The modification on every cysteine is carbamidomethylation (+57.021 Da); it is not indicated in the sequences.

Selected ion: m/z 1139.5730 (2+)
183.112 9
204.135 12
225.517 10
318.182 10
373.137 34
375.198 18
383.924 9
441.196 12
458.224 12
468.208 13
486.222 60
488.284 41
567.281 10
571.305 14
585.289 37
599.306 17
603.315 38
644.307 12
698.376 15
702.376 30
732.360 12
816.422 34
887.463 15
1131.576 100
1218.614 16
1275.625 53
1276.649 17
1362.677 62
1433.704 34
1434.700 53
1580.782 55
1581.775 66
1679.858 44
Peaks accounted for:
m/z 204.135: y2 +GK
m/z 318.182: y3 +N
m/z 375.198: y4 +G
m/z 488.284: y5 +L
m/z 603.315: y6 +D
m/z 702.376: y7 +V
m/z 816.422: y8 +N
m/z 887.463: y9 +A
m/z 1131.576: y11 +PF
m/z 1218.614: y12 +S
m/z 1275.625: y13 +G
m/z 1362.677: y14 +S
m/z 1433.704: y15 +A
m/z 1580.782: y16 +F
m/z 1679.858: y17 +V
m/z 486.222: b5
m/z 599.306: b6 +I
m/z 698.376: b7 +V
m/z 585.289: y6-H2O
m/z 468.208: b5-H2O
m/z 458.224: a5
m/z 373.137: internal AGED
m/z 644.307: internal PFANVD
m/z 1434.700: y15 13C
m/z 1581.775: y16 13C
Suggested sequence: LAGEDIVFASGSPFANVDLGNGK
Confidence: 99%
Could also be: none close
Modifications: none
Bond coverage: 16 of 22
Protein: Malic enzyme (A0A3Q7EKQ6)
Taxon: Solanum lycopersicum
Observed mass: 2277.131 Da

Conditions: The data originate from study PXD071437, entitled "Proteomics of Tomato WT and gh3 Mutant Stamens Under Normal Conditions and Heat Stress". The biological material was derived from Solanum lycopersicum. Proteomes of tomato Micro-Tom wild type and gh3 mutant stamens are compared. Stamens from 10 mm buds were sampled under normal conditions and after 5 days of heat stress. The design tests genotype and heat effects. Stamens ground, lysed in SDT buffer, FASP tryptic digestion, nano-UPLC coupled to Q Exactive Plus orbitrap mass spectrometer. Conditions of this sample: strain: Micro-Tom; material: stamens from 10 mm floral buds. Digestion was done with trypsin.